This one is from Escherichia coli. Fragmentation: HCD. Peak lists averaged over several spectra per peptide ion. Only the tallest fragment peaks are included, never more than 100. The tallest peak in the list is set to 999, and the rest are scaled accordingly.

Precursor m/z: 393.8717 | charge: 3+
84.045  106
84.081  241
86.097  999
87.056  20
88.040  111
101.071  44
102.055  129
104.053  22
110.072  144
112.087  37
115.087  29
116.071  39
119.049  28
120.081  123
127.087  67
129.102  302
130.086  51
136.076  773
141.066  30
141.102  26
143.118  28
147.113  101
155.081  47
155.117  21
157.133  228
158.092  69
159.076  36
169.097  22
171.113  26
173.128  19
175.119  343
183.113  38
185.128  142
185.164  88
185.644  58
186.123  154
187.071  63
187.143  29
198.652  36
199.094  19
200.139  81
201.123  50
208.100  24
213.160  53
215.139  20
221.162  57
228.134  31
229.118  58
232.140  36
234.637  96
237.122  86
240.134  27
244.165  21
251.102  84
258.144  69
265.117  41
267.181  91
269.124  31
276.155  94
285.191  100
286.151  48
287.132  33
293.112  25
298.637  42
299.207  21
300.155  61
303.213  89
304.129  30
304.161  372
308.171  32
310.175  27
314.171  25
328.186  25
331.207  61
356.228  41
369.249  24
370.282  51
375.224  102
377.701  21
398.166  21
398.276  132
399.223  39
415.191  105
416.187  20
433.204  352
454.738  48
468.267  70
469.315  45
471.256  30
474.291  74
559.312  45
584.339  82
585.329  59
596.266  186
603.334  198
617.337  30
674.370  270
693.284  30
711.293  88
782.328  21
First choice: GKVIADYEER (99%)
Mods: none
Molecular formula: C51H82N14O18
Cleavages seen: 8 of 9
Species: Escherichia coli
Order taken from the database: G1-K2
Peak labels: imm(L/I) 86.097 | imm(Y) 136.076 | y2 304.161 | y3 433.204 | y1 175.119 | imm(K-NH3) 84.081 | internal IA-CO 157.133 | y4 596.266 | b2 186.123 | internal IA 185.128 | b4 398.276 | imm(E) 102.055 | imm(D) 88.040 | imm(E-H2O) 84.045 | y3-H2O 415.191 | b3 285.191 | b3-H2O 267.181 | internal VI-CO 185.164 | y5 711.293 | b6 584.339 | y1-NH3 158.092 | internal AD 187.071 | internal IAD 300.155 | internal VI 213.160 | a4 370.282 | y2-H2O 286.151 | b5 469.315 | y4²⁺ 298.637 | internal YE-CO 265.117 | internal VIAD 399.223 | imm(R-NH3) 112.087 | internal AD-CO 159.076 | y2-NH3 287.132 | y5-H2O 693.284 | internal YE 293.112 | y3-H2O²⁺ 208.100 | b2-NH3 169.097 | y6 782.328 | y3-H2O isotope 416.187